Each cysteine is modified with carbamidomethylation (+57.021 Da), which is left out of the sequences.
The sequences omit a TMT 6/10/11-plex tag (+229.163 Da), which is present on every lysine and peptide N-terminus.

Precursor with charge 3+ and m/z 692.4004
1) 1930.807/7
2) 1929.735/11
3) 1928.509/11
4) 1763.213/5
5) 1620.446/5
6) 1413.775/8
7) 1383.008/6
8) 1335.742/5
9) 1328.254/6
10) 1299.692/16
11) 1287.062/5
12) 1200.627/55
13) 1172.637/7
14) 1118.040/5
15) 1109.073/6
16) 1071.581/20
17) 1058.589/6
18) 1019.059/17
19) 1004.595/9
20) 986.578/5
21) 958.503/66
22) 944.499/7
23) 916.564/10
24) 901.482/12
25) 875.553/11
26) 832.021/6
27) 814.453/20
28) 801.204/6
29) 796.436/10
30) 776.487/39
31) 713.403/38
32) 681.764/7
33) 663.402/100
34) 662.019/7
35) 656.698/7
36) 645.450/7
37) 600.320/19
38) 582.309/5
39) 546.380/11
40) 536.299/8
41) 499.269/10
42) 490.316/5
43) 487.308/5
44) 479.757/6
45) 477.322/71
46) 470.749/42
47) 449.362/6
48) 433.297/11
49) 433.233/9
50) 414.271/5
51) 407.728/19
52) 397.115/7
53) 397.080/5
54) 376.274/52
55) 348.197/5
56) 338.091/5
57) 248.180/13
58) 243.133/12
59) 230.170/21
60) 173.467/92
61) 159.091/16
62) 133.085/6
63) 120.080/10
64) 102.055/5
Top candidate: GPDTITSGLEVIWTK, probability 0.90
Mods: only the fixed ones; Precursor error: +3.7 ppm; Explained intensity: 59%; Bond coverage: 12 of 14; Species: Chaetomium thermophilum; Measured neutral mass: 2074.179 Da; Order taken from the database: G1-D3
Annotated peaks: immonium E (102.055), immonium W (159.091), tag ion (230.170), internal LE (243.133), y1 (376.274), y2 (477.322), b3 (499.269), b4-18 (582.309), b4 (600.320), y3 (663.402), b5 (713.403), y4 (776.487), b6-18 (796.436), b6 (814.453), y5 (875.553), b7 (901.482), b8 (958.503), y6-18 (986.578), y6 (1004.595), b9 (1071.581), a10 (1172.637), b10 (1200.627), b11 (1299.692)

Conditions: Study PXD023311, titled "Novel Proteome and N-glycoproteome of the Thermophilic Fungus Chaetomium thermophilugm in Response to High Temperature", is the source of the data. The origin of the sample is Thermochaetoides thermophila. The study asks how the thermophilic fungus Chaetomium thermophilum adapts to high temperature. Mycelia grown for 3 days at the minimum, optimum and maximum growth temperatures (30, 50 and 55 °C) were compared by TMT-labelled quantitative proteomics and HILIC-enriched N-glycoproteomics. Conditions of this sample: strain: CGMCC 3.17990; material: mycelium; medium: CCM medium; time: 3 days growth; temperature: 30, 50 and 55 °C mixed in one TMT set; fraction: 12. The digesting enzyme was trypsin. The measurements used Q Exactive Plus as the mass spectrometer and HCD for fragmentation.